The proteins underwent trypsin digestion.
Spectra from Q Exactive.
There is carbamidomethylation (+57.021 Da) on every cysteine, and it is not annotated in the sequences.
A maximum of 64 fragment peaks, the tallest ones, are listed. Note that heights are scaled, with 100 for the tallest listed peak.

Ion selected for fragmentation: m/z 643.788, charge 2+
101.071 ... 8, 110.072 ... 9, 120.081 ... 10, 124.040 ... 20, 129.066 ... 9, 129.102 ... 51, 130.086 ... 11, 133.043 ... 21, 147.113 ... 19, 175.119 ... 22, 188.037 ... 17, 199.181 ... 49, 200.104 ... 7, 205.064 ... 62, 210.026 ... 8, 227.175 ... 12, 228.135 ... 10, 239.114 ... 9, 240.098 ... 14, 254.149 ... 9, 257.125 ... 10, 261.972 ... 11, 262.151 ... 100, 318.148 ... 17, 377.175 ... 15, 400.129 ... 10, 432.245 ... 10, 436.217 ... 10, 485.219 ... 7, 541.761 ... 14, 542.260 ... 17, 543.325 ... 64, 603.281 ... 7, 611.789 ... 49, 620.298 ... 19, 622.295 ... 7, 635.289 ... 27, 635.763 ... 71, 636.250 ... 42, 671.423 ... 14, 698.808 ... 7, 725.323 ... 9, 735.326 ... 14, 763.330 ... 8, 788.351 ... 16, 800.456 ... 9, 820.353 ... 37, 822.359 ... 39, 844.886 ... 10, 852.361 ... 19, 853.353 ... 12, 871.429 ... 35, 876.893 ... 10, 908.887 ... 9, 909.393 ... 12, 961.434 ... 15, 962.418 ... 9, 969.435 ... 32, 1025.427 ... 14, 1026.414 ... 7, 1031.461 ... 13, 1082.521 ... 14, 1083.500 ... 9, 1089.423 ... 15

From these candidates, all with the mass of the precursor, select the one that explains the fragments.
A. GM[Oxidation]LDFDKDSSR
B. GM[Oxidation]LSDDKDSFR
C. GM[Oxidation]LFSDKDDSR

Result: C, GM[Oxidation]LFSDKDDSR.

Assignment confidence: secure, 99%
Marked peaks: 175.119 = y_1; 262.151 = y_2; 377.175 = y_3; 620.298 = y_5; 735.326 = y_6; 822.359 = y_7; 969.435 = y_8; 485.219 = y_8²⁺; 1082.521 = y_9; 541.761 = y_9²⁺; 205.064 = b_2; 318.148 = b_3; 1025.427 = b_9; 603.281 = y_5-NH3; 254.149 = b_3-CH4SO; 611.789 = p-CH4SO²⁺; 120.081 = imm F; 542.260 = y_9²⁺ M+1